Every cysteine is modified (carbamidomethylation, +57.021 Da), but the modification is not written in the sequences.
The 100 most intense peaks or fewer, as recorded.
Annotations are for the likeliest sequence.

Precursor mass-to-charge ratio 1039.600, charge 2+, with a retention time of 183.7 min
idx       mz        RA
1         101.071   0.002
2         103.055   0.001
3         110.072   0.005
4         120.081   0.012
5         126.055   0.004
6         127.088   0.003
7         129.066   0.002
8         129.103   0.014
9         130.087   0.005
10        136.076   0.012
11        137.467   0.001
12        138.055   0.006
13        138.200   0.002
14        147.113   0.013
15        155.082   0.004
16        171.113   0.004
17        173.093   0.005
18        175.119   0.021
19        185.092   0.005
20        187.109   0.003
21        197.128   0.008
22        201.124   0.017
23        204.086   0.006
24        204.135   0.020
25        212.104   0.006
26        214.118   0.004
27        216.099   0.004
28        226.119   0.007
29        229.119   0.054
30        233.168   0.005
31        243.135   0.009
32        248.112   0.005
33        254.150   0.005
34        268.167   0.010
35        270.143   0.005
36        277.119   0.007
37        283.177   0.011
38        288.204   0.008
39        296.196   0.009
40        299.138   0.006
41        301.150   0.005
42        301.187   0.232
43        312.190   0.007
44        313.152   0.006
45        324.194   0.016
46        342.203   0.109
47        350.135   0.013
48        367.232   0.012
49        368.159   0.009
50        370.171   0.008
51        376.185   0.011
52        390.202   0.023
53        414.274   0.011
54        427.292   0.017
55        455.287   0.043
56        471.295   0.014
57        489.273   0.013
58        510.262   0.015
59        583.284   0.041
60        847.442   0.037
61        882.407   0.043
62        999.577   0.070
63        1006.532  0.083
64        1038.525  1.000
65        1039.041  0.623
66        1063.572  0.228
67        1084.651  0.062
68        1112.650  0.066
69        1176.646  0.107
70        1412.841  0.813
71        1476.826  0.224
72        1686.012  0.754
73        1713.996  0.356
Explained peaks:
m/z 101.071: imm. Q
m/z 120.081: imm. F
m/z 129.103: y1-H2O
m/z 130.087: y1-NH3
m/z 147.113: y1
m/z 187.109: y2-NH3
m/z 201.124: a2
m/z 204.135: y2
m/z 229.119: b2
m/z 268.167: GIP internal
m/z 283.177: y3-H2O
m/z 301.187: y3
m/z 324.194: b3-H2O
m/z 342.203: b3
m/z 367.232: PLVG internal
m/z 414.274: y4
m/z 427.292: a4
m/z 455.287: b4
m/z 471.295: y5
m/z 1412.841: y14-CH4SO
m/z 1476.826: y14
Peptide call: EVILFPAM[Oxidation]RPQPLVGIPGK
How sure: very strong, 99%
Calculated mass: 2077.1758 Da; Cleavages seen: 9 of 18; Taxon: Toxoplasma gondii

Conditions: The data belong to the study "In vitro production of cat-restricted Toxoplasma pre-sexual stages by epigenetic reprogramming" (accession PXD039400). Species in the dataset: Homo sapiens and Toxoplasma gondii RH. Sample details: strain: RH AP2XII-1 mAID / AP2XI-2 mAID; material: infected human foreskin fibroblast cells; genotype: AP2XII-1 and AP2XI-2 conditional double knockdown (auxin-inducible degron); treatment: indole-3-acetic acid (AP2 depletion); time: 48 h; medium: DMEM with 10% fetal bovine serum. Peptides were generated by digestion with trypsin. The mass spectrometer used for acquisition was Q Exactive HF.